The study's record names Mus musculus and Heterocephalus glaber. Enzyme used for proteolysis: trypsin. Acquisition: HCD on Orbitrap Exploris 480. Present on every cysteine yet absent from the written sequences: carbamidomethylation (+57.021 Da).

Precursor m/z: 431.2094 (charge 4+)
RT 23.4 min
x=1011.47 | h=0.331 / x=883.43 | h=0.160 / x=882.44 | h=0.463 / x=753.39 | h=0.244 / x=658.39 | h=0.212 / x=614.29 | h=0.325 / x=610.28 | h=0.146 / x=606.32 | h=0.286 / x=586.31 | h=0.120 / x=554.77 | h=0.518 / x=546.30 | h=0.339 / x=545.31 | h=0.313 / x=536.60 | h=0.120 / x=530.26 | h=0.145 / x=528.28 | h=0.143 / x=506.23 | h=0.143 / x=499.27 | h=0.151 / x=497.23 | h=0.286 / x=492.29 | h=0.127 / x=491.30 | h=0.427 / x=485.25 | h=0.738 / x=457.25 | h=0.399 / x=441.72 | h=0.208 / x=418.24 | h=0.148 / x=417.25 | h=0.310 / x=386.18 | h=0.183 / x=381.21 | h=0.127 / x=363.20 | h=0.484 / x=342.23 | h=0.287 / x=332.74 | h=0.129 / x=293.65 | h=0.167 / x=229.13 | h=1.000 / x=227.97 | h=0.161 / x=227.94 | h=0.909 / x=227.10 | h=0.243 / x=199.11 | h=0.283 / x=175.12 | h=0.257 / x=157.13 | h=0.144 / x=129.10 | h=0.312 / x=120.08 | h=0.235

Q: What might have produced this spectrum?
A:
1. DGRGVEPEEFDKTSR 99%

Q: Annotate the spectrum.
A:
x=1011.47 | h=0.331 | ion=y8 / x=883.43 | h=0.160 | ion=none / x=882.44 | h=0.463 | ion=y7 / x=753.39 | h=0.244 | ion=y6 / x=658.39 | h=0.212 | ion=none / x=614.29 | h=0.325 | ion=b6 / x=610.28 | h=0.146 | ion=y10-H2O^2+ / x=606.32 | h=0.286 | ion=y5 / x=586.31 | h=0.120 | ion=none / x=554.77 | h=0.518 | ion=y9^2+ / x=546.30 | h=0.339 | ion=none / x=545.31 | h=0.313 | ion=none / x=536.60 | h=0.120 | ion=none / x=530.26 | h=0.145 | ion=none / x=528.28 | h=0.143 | ion=none / x=506.23 | h=0.143 | ion=none / x=499.27 | h=0.151 | ion=none / x=497.23 | h=0.286 | ion=y8-H2O^2+ / x=492.29 | h=0.127 | ion=none / x=491.30 | h=0.427 | ion=y4 / x=485.25 | h=0.738 | ion=b5 / x=457.25 | h=0.399 | ion=a5 / x=441.72 | h=0.208 | ion=y7^2+ / x=418.24 | h=0.148 | ion=none / x=417.25 | h=0.310 | ion=none / x=386.18 | h=0.183 | ion=b4 / x=381.21 | h=0.127 | ion=none / x=363.20 | h=0.484 | ion=y3 / x=342.23 | h=0.287 | ion=none / x=332.74 | h=0.129 | ion=none / x=293.65 | h=0.167 | ion=none / x=229.13 | h=1.000 | ion=none / x=227.97 | h=0.161 | ion=none / x=227.94 | h=0.909 | ion=none / x=227.10 | h=0.243 | ion=int(EP) / x=199.11 | h=0.283 | ion=int(EP-CO) / x=175.12 | h=0.257 | ion=y1 / x=157.13 | h=0.144 | ion=none / x=129.10 | h=0.312 | ion=none / x=120.08 | h=0.235 | ion=F immonium

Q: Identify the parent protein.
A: PHD finger protein 24 isoform X1 (Phf24, A0AAX6SCK2, Heterocephalus glaber), residues 84 to 98 (other genes whose proteins hold it: 1).

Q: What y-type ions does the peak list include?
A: y1, y3, y4, y5, y6, y7, y8 and y9.